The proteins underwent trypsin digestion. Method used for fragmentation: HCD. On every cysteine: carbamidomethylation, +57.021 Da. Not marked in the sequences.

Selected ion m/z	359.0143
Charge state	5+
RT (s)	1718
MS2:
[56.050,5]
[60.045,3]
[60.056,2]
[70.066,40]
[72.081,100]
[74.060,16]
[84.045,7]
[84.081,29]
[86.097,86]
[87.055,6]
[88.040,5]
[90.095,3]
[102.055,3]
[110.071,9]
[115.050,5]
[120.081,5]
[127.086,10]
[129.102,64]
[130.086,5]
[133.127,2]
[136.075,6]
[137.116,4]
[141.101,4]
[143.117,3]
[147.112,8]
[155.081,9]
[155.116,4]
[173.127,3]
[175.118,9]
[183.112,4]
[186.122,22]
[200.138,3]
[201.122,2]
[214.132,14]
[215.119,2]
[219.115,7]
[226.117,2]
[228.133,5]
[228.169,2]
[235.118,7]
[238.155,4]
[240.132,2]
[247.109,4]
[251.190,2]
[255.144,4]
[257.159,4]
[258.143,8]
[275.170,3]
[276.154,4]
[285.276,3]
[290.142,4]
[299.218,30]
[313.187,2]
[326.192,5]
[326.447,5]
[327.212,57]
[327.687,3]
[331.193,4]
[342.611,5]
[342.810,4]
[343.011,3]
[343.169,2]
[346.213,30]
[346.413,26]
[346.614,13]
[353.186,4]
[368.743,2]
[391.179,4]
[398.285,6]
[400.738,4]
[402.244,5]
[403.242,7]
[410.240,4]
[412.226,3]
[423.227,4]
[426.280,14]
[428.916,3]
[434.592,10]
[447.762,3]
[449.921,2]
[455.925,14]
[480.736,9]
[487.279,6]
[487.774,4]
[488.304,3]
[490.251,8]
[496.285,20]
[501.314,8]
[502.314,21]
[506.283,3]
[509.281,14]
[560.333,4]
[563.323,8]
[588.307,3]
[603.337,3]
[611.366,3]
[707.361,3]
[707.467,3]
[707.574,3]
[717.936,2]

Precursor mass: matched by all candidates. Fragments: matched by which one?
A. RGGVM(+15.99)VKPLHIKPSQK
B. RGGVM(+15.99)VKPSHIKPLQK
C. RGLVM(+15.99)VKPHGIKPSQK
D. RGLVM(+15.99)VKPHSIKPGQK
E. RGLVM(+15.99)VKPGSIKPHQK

Option E.

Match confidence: secure, 99%
Annotated peaks: 72.081 is immonium V; 86.097 is immonium L/I; 129.102 is y1-H2O; 327.212 is b3; 70.066 is immonium P; 299.218 is a3; 346.213 is p-CH4SO^5; 84.081 is immonium K-NH3; 346.413 is p-CH4SO^5 isotope; 496.285 is y9++; 74.060 is y1++; 214.132 is b2; 509.281 is y4; 455.925 is y12+++; 426.280 is b4; 346.614 is p-CH4SO^5 2nd isotope; 127.086 is int(PG-CO); 110.071 is immonium H; 155.081 is int(PG); 147.112 is y1; 258.143 is y2-NH3; 235.118 is int(PH); 219.115 is int(VM(+15.99)-CO); 84.045 is immonium Q-NH3; 398.285 is a4; 487.279 is y9-H2O++; 130.086 is y1-NH3; 247.109 is int(VM(+15.99)); 257.159 is y2-H2O; 183.112 is int(SI-H2O); 331.193 is y9+++; 410.240 is y7-H2O++; 560.333 is y10++; 255.144 is y4++; 400.738 is b7++; 487.774 is y9-NH3++; 412.226 is y3; 327.687 is b6-H2O++; 60.045 is immonium S; 173.127 is int(SI-CO); 275.170 is y2; 447.762 is y8++; 228.169 is int(VK); 201.122 is int(SI)